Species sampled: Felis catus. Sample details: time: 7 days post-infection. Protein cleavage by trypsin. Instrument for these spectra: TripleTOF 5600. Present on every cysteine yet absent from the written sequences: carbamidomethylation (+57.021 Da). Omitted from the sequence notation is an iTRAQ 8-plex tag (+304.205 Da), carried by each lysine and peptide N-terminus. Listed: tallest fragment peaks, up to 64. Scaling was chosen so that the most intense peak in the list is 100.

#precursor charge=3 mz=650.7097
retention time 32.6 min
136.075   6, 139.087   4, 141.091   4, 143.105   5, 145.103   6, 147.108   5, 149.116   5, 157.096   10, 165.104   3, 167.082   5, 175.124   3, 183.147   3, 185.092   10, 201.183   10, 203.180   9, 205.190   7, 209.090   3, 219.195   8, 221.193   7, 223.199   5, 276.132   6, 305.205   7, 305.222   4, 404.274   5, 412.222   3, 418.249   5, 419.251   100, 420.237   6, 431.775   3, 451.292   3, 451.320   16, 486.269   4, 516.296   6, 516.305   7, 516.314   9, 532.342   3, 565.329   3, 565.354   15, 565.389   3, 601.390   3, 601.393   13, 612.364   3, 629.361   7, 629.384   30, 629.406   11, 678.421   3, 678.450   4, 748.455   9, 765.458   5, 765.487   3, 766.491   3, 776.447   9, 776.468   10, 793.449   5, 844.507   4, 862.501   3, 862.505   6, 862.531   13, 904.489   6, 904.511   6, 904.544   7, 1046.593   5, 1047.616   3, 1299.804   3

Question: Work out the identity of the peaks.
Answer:
y1 +K	451.320
y2 +N	565.354
y3 +L	678.450
y4 +S	765.487
y5 +P	862.531
y5^2	431.775
b1 +N	419.251
b2 +P	516.305
b3 +L	629.384
b4 +F	776.468
b5 +Q	904.511
y4-NH3	748.455
y5-H2O	844.507
b3-NH3	612.364
a3	601.393
int. PS-CO	157.096
int. PS-H2O	167.082
int. PS	185.092
int. PSLN	412.222
int. PLFQ	486.269

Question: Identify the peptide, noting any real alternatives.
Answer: NPLFQPSPSLNK
Chance of being right: 0.99

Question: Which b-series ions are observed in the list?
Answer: b1, b2, b3, b4 and b5.

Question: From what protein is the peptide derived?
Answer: 3-hydroxyacyl-CoA dehydrogenase (HADH, A0ABI7YAW0), residues 290 to 301.

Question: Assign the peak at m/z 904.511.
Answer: It is b5 at m/z 904.511: the first 5 residues (NPLFQ), charge 1+.

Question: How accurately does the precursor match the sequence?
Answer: Referenced to the computed m/z of 650.7138, the error is -6.3 ppm.